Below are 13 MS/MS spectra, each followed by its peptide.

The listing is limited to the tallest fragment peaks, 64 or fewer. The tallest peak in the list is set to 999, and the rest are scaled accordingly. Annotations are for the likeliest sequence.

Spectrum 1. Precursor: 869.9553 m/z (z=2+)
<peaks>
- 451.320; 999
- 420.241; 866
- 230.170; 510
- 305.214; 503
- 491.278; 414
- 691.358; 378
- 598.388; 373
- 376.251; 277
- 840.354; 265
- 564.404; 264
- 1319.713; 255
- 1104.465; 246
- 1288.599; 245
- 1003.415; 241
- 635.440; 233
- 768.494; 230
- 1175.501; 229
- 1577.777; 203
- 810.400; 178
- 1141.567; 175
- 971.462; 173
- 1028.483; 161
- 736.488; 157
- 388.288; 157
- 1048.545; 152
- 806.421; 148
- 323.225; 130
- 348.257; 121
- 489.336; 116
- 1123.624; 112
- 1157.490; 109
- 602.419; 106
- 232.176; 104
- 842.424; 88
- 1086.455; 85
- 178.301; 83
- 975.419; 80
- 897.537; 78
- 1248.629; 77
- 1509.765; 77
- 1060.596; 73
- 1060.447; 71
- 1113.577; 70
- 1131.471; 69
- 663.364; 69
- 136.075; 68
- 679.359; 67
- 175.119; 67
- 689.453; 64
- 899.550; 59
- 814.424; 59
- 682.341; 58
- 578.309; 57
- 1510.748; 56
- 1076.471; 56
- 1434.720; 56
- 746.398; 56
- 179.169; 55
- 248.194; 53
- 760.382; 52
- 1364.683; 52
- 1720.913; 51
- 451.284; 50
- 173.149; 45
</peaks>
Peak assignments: 451.320 y(1), 564.404 y(2), 635.440 y(3), 736.488 y(4), 899.550 y(5), 1048.545 y(6), 1248.629 y(8), 376.251 b(1), 491.278 b(2), 691.358 b(4), 840.354 b(5), 1003.415 b(6), 1104.465 b(7), 1175.501 b(8), 1086.455 b(7)-H2O, 1157.490 b(8)-H2O, 348.257 a(1), 663.364 a(4), 975.419 a(6), 1076.471 a(7), 136.075 imm. Y, 305.214 tag ion
Candidates, best first: {"[+304.2071]-ADAEC[+45.9877]YTALK[+304.2071]": 0.90}
Protein: Erlin-2 (Erlin2, Q8BFZ9); Observed mass: 1737.896 Da

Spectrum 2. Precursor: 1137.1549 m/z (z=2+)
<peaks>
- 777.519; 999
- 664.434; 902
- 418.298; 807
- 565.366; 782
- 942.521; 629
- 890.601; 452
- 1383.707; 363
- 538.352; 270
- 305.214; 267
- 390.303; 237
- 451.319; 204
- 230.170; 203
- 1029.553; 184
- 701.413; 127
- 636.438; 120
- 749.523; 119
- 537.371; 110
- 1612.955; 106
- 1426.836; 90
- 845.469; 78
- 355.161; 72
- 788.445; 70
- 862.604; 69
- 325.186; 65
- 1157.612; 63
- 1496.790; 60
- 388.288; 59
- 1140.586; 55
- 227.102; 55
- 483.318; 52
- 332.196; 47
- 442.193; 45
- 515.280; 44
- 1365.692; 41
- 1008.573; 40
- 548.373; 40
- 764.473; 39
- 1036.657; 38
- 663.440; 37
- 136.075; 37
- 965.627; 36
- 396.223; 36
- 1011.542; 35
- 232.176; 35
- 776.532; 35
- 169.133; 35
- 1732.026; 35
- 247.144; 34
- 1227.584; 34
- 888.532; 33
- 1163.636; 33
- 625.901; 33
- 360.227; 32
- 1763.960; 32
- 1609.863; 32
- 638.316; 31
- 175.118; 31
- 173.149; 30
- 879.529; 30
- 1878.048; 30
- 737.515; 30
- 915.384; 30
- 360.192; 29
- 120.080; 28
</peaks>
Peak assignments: 451.319 y(1), 538.352 y(2), 701.413 y(3), 788.445 y(4), 845.469 y(5), 942.521 y(6), 1029.553 y(7), 515.280 y(7)^2, 1157.612 y(8), 1383.707 y(10), 1496.790 y(11), 1609.863 y(12), 418.298 b(1), 565.366 b(2), 664.434 b(3), 777.519 b(4), 890.601 b(5), 1011.542 y(7)-H2O, 1140.586 y(8)-NH3, 1365.692 y(10)-H2O, 390.303 a(1), 537.371 a(2), 636.438 a(3), 749.523 a(4), 862.604 a(5), 227.102 internal-PE, 247.144 internal-FV, 355.161 internal-PEQ, 360.227 internal-FVL, 442.193 internal-PEQS, 120.080 imm. F, 136.075 imm. Y, 305.214 tag ion
Candidates, best first: {"[TMTpro]-LFVLLPEQSPGSYSK[TMTpro]": 0.99}
PTMs: a TMTpro tag on the N-terminus and a TMTpro tag on K15; Precursor mass error: -0.5 ppm; Matched intensity: 84%; Protein: Ubiquitin carboxyl-terminal hydrolase 47 (Usp47, Q8BY87); Observed mass: 2272.295 Da

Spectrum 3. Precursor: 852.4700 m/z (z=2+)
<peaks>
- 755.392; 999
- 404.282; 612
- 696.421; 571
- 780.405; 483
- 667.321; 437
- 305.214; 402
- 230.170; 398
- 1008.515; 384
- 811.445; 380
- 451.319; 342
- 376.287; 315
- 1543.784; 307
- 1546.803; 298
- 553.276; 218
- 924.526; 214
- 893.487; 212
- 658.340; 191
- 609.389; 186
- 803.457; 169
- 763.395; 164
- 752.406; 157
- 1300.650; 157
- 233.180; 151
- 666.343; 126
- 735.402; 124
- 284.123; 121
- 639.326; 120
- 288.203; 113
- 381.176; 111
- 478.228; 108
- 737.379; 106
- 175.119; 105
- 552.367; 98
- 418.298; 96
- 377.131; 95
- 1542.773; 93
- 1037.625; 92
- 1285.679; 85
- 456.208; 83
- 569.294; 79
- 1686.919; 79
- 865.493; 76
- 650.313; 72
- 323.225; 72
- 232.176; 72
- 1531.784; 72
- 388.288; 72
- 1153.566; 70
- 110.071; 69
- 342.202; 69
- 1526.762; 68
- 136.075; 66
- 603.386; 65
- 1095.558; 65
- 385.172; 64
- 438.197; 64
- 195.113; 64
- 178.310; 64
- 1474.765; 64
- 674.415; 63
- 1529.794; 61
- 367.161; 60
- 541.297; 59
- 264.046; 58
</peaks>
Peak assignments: 451.319 y(1), 552.367 y(2), 609.389 y(3), 696.421 y(4), 811.445 y(5), 924.526 y(6), 1300.650 y(9), 404.282 b(1), 553.276 b(2), 667.321 b(3), 780.405 b(4), 893.487 b(5), 1008.515 b(6), 1095.558 b(7), 376.287 a(1), 639.326 a(3), 752.406 a(4), 865.493 a(5), 264.046 internal-C[+45.9877]N, 342.202 internal-LID, 377.131 internal-C[+45.9877]NL, 305.214 tag ion
Candidates, best first: {"[+304.2071]-VC[+45.9877]NLIDSGTK[+304.2071]": 0.90}
Protein: Methylmalonate-semialdehyde/malonate-semialdehyde dehydrogenase [acylating], mitochondrial (Aldh6a1, Q9EQ20); Observed mass: 1702.925 Da

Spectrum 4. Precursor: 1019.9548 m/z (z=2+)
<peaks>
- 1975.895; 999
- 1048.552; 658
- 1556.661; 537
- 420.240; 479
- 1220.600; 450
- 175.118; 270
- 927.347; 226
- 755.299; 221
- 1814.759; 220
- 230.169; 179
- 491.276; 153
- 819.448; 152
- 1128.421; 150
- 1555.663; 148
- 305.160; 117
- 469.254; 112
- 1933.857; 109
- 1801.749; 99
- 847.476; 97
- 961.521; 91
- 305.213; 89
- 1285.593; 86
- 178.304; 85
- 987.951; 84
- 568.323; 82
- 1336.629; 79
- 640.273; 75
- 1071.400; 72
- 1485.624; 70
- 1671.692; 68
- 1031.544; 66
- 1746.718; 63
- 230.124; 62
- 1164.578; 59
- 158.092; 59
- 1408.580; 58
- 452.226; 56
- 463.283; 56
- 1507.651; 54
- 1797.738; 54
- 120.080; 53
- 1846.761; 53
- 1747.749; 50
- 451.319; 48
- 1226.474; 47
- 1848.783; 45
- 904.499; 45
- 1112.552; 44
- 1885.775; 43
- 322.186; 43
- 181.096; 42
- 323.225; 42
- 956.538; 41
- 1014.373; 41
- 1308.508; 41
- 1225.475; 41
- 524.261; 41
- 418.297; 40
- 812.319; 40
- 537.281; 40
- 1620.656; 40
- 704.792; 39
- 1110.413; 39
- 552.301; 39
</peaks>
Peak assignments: 175.118 y(1), 322.186 y(2), 469.254 y(3), 568.323 y(4), 1112.552 y(10), 420.240 b(1), 491.276 b(2), 640.273 b(3), 755.299 b(4), 812.319 b(5), 927.347 b(6), 1014.373 b(7), 1071.400 b(8), 1128.421 b(9), 1225.475 b(10), 158.092 y(1)-NH3, 305.160 y(2)-NH3, 452.226 y(3)-NH3, 847.476 y(7)-CH4SO, 904.499 y(8)-CH4SO, 961.521 y(9)-CH4SO, 1048.552 y(10)-CH4SO, 1220.600 y(12)-CH4SO, 1555.663 y(15)-CH4SO, 1110.413 b(9)-H2O, 1308.508 b(11)-CH4SO, 1846.761 b(15)-H2O, 463.283 a(2), 987.951 precursor-CH4SO^2, 120.080 imm. F, 305.213 tag ion, 1226.474 b(10)+i
Candidates, best first: {"[+304.2071]-DAC[+45.9877]DGDSGGPM[+15.9949]VVFFR": 0.90}
Protein: Vitamin K-dependent protein C (Proc, P33587); Observed mass: 2037.895 Da

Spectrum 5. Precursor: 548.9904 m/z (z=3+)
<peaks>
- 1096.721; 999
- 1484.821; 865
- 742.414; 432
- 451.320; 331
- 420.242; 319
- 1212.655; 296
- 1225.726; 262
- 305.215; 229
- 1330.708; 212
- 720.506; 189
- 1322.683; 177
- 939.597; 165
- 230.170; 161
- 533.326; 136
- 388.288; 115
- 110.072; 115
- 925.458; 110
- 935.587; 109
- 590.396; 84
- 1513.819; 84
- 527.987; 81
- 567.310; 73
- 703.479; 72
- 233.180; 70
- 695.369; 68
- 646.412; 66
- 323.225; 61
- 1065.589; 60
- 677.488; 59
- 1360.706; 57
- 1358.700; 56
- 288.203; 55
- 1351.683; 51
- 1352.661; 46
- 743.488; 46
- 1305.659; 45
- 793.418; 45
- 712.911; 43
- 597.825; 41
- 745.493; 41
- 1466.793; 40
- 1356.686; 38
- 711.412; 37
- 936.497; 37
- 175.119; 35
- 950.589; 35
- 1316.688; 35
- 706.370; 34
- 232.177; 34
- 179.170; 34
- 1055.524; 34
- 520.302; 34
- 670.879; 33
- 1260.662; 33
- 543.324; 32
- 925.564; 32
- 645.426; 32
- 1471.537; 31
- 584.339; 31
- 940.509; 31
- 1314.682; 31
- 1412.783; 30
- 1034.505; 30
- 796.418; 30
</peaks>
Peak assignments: 451.320 y(1), 720.506 y(3), 950.589 y(5), 1225.726 y(7), 420.242 b(1), 567.310 b(2), 695.369 b(3), 796.418 b(4), 925.458 b(5), 597.825 b(7)^2, 590.396 y(2)-NH3, 703.479 y(3)-NH3, 305.215 tag ion
Candidates, best first: {"[TMTpro]-DFQTELRK[TMTpro]": 0.98}
PTMs: a TMTpro tag on the N-terminus and a TMTpro tag on K8; Precursor mass error: +0.1 ppm; Matched intensity: 25%; Protein: Ubiquitin-associated domain-containing protein 1 (Ubac1, Q8VDI7); Observed mass: 1643.949 Da

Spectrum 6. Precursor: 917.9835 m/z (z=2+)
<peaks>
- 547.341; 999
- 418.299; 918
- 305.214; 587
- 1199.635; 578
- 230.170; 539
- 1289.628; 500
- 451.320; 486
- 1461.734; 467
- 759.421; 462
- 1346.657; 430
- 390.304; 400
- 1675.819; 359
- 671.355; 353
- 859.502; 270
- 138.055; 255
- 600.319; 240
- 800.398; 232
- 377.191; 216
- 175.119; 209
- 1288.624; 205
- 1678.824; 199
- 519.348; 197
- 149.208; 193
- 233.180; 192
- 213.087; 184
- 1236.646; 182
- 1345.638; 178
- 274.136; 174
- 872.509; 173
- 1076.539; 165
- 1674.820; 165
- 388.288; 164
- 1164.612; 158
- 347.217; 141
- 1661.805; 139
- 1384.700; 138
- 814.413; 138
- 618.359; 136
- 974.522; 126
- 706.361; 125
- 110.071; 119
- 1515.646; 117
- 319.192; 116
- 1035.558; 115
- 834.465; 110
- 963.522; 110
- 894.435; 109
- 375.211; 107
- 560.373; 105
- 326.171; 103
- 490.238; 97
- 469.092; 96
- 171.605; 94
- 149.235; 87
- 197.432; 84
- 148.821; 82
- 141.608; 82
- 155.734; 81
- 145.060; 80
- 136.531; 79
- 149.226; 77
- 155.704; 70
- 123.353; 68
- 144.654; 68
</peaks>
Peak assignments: 451.320 y(1), 600.319 y(2), 671.355 y(3), 800.398 y(4), 1076.539 y(6), 1288.624 y(8), 418.299 b(1), 547.341 b(2), 759.421 b(4), 872.509 b(5), 1164.612 b(7), 390.304 a(1), 519.348 a(2), 326.171 internal-PDL, 305.214 tag ion
Candidates, best first: {"[+304.2071]-LEPDLYEAC[+45.9877]K[+304.2071]": 0.90}
Protein: Golgi apparatus protein 1 (Glg1, Q61543); Observed mass: 1833.952 Da

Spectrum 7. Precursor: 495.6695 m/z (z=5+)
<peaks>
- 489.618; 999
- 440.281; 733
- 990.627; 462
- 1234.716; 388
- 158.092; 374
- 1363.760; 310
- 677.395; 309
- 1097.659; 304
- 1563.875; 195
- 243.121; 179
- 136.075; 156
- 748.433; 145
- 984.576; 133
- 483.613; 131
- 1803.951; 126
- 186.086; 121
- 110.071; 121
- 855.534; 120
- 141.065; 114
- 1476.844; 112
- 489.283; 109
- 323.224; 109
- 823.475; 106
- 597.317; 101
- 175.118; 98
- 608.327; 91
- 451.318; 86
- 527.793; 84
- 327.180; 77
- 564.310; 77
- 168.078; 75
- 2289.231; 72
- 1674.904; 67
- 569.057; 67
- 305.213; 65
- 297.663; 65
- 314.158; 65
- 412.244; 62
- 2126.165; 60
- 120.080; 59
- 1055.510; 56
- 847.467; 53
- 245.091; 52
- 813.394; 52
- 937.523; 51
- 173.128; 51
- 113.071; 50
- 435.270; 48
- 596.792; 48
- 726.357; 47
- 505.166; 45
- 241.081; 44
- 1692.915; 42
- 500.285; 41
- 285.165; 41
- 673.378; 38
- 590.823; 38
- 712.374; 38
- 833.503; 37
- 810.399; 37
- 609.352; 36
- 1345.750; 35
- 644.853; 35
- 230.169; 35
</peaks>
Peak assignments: 175.118 y(1), 855.534 y(4), 984.576 y(5), 1097.659 y(6), 1234.716 y(7), 412.244 y(7)^3, 1363.760 y(8), 1476.844 y(9), 1563.875 y(10), 1692.915 y(11), 810.399 b(11)^2, 158.092 y(1)-NH3, 609.352 y(7)-NH3^2, 1345.750 y(8)-H2O, 673.378 y(8)-H2O^2, 1674.904 y(11)-H2O, 1803.951 y(12)-H2O, 110.071 imm. H, 120.080 imm. F, 136.075 imm. Y, 305.213 tag ion
Candidates, best first: {"[TMTpro]-NAYEESLEHLETFK[TMTpro]R": 0.99}
PTMs: a TMTpro tag on the N-terminus and a TMTpro tag on K14; Precursor mass error: +0.5 ppm; Matched intensity: 35%; Observed mass: 2473.311 Da

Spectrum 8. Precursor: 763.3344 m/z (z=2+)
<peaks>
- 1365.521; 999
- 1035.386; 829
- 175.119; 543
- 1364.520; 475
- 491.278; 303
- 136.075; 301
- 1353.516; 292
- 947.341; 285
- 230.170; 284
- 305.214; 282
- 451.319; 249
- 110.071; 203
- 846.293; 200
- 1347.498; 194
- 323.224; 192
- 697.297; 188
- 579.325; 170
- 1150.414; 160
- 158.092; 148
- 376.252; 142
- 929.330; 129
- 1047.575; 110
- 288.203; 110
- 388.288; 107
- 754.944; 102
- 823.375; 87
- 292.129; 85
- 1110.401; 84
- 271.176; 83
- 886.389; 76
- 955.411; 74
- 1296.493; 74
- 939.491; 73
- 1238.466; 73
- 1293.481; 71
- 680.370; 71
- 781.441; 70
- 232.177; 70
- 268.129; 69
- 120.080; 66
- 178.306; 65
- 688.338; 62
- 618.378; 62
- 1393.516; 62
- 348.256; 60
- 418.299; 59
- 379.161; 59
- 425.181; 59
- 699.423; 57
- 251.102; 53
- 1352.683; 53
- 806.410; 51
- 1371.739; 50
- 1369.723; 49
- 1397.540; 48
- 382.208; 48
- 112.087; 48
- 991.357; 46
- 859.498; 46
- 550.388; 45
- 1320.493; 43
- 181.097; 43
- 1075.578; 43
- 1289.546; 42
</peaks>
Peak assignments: 175.119 y(1), 288.203 y(2), 579.325 y(4), 680.370 y(5), 886.389 y(7), 1035.386 y(8), 1150.414 y(9), 376.252 b(1), 491.278 b(2), 697.297 b(4), 846.293 b(5), 947.341 b(6), 1110.401 b(7), 1238.466 b(8), 158.092 y(1)-NH3, 271.176 y(2)-NH3, 929.330 b(6)-H2O, 348.256 a(1), 292.129 internal-YQ, 112.087 imm. R-NH3, 136.075 imm. Y, 305.214 tag ion
Candidates, best first: {"[+304.2071]-ADC[+45.9877]GC[+45.9877]TYQLR": 0.90}
Protein: F-box only protein 6 (Fbxo6, Q9QZN4); Observed mass: 1524.654 Da

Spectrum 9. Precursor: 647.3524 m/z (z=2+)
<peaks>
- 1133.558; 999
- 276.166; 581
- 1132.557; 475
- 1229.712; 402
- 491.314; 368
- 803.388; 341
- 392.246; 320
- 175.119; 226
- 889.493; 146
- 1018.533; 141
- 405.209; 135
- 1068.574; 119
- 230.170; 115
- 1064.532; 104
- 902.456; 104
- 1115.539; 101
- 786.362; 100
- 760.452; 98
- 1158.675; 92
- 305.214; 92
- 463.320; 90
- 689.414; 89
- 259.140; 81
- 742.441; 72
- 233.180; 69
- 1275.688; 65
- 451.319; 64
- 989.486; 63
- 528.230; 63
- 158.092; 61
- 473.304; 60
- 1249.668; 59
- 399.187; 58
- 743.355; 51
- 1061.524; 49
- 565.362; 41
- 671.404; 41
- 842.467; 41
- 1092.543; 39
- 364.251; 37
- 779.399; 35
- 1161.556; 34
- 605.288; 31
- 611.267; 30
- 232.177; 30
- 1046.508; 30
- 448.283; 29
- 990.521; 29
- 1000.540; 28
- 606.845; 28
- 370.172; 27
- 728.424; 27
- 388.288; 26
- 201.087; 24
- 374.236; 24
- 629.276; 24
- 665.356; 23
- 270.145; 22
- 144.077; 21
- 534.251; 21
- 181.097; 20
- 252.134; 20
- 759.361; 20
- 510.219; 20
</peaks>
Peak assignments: 175.119 y(1), 276.166 y(2), 405.209 y(3), 534.251 y(4), 605.288 y(5), 803.388 y(7), 902.456 y(8), 392.246 b(1), 491.314 b(2), 689.414 b(4), 760.452 b(5), 889.493 b(6), 1018.533 b(7), 158.092 y(1)-NH3, 259.140 y(2)-NH3, 786.362 y(7)-NH3, 473.304 b(2)-H2O, 671.404 b(4)-H2O, 742.441 b(5)-H2O, 364.251 a(1), 463.320 a(2), 201.087 internal-AE, 252.134 internal-PTA-H2O, 270.145 internal-PTA, 399.187 internal-PTAE, 528.230 internal-PTAEE, 629.276 internal-PTAEET, 305.214 tag ion
Candidates, best first: {"[TMTpro]-SVPTAEETR": 0.99}
PTMs: a TMTpro tag on the N-terminus; Precursor mass error: +0.4 ppm; Matched intensity: 50%; Protein: Alpha-2-antiplasmin (Serpinf2, Q61247); Observed mass: 1292.690 Da

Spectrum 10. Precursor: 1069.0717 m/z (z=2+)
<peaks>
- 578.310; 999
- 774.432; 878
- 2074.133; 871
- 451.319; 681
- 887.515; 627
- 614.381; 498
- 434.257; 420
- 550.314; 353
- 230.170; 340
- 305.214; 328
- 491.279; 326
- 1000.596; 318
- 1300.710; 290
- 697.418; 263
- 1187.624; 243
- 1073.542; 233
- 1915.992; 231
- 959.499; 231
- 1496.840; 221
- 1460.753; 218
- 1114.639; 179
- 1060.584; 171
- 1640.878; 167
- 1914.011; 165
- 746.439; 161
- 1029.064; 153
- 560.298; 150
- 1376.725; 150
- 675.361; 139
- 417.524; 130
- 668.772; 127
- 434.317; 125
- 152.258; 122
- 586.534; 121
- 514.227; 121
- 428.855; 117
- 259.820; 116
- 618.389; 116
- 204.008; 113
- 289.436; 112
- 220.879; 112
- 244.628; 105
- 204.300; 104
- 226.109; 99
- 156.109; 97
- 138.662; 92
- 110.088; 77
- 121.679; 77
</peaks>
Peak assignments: 451.319 y(1), 614.381 y(2), 434.257 b(1), 491.279 b(2), 578.310 b(3), 675.361 b(4), 774.432 b(5), 887.515 b(6), 1000.596 b(7), 1114.639 b(8), 1376.725 b(10), 697.418 y(3)-CH4SO, 959.499 y(5)-CH4SO, 1073.542 y(6)-CH4SO, 560.298 b(3)-H2O, 550.314 a(3), 746.439 a(5), 305.214 tag ion
Candidates, best first: {"[+304.2071]-EGSPVLLNC[+45.9877]LM[+15.9949]YK[+304.2071]": 0.90}
Protein: Dolichyl-diphosphooligosaccharide--protein glycosyltransferase subunit STT3A (Stt3a, P46978); Observed mass: 2136.129 Da

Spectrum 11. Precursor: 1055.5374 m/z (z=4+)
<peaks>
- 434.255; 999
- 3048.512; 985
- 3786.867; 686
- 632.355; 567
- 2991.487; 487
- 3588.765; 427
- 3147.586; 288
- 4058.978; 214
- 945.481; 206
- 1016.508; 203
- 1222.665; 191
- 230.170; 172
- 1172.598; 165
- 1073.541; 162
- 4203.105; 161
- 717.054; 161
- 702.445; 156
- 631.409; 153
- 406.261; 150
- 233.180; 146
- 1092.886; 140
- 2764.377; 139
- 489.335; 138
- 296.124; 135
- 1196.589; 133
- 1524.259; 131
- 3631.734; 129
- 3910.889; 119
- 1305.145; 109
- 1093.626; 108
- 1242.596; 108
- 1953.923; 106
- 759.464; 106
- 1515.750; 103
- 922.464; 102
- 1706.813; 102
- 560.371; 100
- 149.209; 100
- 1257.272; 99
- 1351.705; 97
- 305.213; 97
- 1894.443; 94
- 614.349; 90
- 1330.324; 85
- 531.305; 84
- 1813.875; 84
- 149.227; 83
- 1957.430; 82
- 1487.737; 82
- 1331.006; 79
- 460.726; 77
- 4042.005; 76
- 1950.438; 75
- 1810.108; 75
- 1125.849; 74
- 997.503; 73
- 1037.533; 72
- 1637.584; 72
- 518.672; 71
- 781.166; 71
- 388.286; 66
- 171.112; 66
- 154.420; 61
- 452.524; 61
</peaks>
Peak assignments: 1093.626 y(6), 1222.665 y(7), 1351.705 y(8), 2764.377 y(23), 997.503 y(25)^3, 1524.259 y(26)^2, 1016.508 y(26)^3, 1196.589 y(31)^3, 434.255 b(1), 531.305 b(2), 632.355 b(3), 945.481 b(6), 1073.541 b(7), 1172.598 b(8), 1515.750 y(26)-NH3^2, 614.349 b(3)-H2O, 406.261 a(1), 305.213 tag ion
Candidates, best first: {"[TMTpro]-EPTPSEQVGPEGSGSAAGESRPILTEEERQEQTK[TMTpro]": 0.90}
PTMs: a TMTpro tag on the N-terminus and a TMTpro tag on K34; Precursor mass error: +0.7 ppm; Matched intensity: 34%; Protein: UBX domain-containing protein 1 (Ubxn1, Q922Y1); Observed mass: 4218.120 Da

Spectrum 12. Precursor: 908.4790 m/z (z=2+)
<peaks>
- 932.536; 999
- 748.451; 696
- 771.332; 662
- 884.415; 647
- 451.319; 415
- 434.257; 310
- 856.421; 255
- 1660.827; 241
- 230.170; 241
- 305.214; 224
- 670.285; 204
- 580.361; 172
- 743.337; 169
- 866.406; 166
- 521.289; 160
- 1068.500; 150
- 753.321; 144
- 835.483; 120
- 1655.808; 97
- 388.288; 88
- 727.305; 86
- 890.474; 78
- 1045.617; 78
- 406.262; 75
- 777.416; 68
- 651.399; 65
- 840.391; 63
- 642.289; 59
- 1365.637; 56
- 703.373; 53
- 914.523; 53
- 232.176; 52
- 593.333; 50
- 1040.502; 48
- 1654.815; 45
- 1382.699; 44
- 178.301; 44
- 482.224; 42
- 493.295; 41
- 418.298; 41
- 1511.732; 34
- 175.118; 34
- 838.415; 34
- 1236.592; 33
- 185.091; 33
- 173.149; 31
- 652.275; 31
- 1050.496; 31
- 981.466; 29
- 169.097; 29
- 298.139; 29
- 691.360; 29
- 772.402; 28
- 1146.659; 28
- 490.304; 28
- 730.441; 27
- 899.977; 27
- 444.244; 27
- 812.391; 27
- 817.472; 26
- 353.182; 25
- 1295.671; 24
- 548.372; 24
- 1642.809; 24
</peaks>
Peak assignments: 451.319 y(1), 580.361 y(2), 651.399 y(3), 748.451 y(4), 835.483 y(5), 932.536 y(6), 1045.617 y(7), 1146.659 y(8), 1295.671 y(9), 1382.699 y(10), 434.257 b(1), 521.289 b(2), 670.285 b(3), 771.332 b(4), 884.415 b(5), 981.466 b(6), 1068.500 b(7), 1236.592 b(9), 1365.637 b(10), 730.441 y(4)-H2O, 817.472 y(5)-H2O, 914.523 y(6)-H2O, 652.275 b(3)-H2O, 753.321 b(4)-H2O, 866.406 b(5)-H2O, 1050.496 b(7)-H2O, 406.262 a(1), 493.295 a(2), 642.289 a(3), 743.337 a(4), 856.421 a(5), 1040.502 a(7), 169.097 internal-PA, 185.091 internal-PS, 298.139 internal-PAE, 353.182 internal-PSPA, 482.224 internal-PSPAE, 305.214 tag ion
Candidates, best first: {"[+304.2071]-ESC[+45.9877]TLPSPAEK[+304.2071]": 0.90}
Protein: Complement component C7 (C7, D3YXF5); Observed mass: 1814.943 Da

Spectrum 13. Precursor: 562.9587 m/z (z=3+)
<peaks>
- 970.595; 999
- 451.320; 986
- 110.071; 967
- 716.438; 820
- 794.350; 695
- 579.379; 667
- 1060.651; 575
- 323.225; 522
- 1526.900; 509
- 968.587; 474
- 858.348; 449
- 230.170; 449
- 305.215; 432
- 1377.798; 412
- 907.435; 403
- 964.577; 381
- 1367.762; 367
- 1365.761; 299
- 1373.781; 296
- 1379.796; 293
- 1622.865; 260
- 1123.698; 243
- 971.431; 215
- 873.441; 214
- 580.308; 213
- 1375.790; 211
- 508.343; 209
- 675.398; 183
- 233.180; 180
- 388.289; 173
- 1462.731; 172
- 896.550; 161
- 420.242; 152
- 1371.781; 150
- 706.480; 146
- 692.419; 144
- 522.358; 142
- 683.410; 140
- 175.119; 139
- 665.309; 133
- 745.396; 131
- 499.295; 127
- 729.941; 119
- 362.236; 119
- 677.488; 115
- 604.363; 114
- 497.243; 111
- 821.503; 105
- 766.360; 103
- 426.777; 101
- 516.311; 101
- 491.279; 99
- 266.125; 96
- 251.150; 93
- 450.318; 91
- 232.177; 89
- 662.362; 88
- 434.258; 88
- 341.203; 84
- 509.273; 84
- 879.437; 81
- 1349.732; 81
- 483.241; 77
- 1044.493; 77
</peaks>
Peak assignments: 451.320 y(1), 579.379 y(2), 716.438 y(3), 362.236 b(1), 509.273 b(2), 580.308 b(3), 858.348 b(5), 971.431 b(6), 516.311 b(3)-CH4SO, 665.309 b(4)-CH4SO, 794.350 b(5)-CH4SO, 907.435 b(6)-CH4SO, 1044.493 b(7)-CH4SO, 110.071 imm. H, 305.215 tag ion
Candidates, best first: {"[+304.2071]-GM[+15.9949]AC[+45.9877]EIHQK[+304.2071]": 0.90}
Protein: Complement component C9 (C9, P06683); Observed mass: 1685.854 Da

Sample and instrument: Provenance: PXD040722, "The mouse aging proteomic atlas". The biological material was derived from Mus musculus. The protein sample was treated with trypsin for digestion. Data acquired on Orbitrap Fusion Lumos.